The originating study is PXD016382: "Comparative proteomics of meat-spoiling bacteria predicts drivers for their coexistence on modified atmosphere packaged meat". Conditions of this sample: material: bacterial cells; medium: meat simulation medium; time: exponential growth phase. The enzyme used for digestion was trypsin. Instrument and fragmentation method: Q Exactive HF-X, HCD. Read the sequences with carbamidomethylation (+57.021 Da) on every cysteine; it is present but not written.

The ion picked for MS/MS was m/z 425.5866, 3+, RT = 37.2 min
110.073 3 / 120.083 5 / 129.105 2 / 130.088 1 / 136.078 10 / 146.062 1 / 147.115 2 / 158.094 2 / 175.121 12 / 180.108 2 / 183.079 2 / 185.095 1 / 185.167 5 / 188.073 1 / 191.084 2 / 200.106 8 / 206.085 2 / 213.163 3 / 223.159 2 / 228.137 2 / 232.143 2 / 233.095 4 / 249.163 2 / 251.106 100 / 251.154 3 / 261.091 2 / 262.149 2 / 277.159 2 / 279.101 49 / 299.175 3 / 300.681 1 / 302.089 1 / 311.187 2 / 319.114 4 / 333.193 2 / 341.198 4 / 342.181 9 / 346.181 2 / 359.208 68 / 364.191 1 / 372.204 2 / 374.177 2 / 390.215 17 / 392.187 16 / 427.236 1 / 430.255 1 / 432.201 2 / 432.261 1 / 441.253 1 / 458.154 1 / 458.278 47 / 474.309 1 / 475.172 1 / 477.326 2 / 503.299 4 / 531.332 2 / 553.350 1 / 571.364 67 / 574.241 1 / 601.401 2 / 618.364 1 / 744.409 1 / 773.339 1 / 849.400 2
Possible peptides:
1. KVMAINSGSLVR (98%)
Elemental formula: C54H99N17O16S; Monoisotopic mass: 1273.7176 Da; Explained intensity: 21%; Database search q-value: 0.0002; Source protein: Glycosyltransferase 2-like domain-containing protein (CKN69_00255, A0A7Z8G6Z4); Stretches of unproven order: K1-M3, I5-N6, S9-V11
Identified fragments: 359.208: b3, 175.121: y1, 342.181: b3-NH3, 341.198: b3-H2O, 299.175: int AIN, 180.108: b3++, 158.094: y1-NH3, 531.332: y5, 364.191: b7-NH3++, 430.255: b4, 474.309: y4, 300.681: y6-H2O++, 744.409: b7, 618.364: y6